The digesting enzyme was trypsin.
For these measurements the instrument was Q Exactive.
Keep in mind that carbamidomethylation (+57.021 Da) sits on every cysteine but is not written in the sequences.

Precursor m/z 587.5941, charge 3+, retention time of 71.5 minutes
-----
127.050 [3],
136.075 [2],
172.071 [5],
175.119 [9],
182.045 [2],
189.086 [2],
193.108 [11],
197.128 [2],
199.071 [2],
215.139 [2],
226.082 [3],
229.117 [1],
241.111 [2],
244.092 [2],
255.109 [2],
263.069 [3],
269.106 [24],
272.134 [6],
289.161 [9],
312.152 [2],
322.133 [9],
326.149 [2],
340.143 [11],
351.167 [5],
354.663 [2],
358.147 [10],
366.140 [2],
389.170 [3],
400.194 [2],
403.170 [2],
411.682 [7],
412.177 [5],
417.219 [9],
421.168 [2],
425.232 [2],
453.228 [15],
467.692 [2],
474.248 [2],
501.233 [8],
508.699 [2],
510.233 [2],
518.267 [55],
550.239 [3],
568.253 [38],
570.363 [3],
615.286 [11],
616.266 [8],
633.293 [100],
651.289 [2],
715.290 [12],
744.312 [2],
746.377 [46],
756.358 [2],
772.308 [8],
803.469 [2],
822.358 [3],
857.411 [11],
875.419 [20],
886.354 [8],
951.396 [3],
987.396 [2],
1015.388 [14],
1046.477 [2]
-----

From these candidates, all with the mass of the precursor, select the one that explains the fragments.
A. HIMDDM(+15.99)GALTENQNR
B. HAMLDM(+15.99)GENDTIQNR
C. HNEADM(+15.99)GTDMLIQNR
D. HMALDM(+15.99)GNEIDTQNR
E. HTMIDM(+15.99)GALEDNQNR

Select D (HMALDM(+15.99)GNEIDTQNR).

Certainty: very high, 99%
Marked peaks:
- internal GN, 172.071
- y1, 175.119
- internal NE-H2O, 226.082
- internal LD, 229.117
- a2, 241.111
- internal NE, 244.092
- internal DM(+15.99), 263.069
- b2, 269.106
- y2-NH3, 272.134
- y2, 289.161
- b3-H2O, 322.133
- b3, 340.143
- b6(2+), 358.147
- y3-NH3, 400.194
- y3, 417.219
- a4, 425.232
- b4, 453.228
- y4, 518.267
- b5-H2O, 550.239
- b5, 568.253
- y5-H2O, 615.286
- y5-NH3, 616.266
- y5, 633.293
- b6-CH4SO, 651.289
- b6, 715.290
- a7, 744.312
- y6, 746.377
- b7, 772.308
- b8-CH4SO, 822.358
- y7-H2O, 857.411
- y7, 875.419
- b8, 886.354
- b9-CH4SO, 951.396
- a9, 987.396
- b9, 1015.388
- y9, 1046.477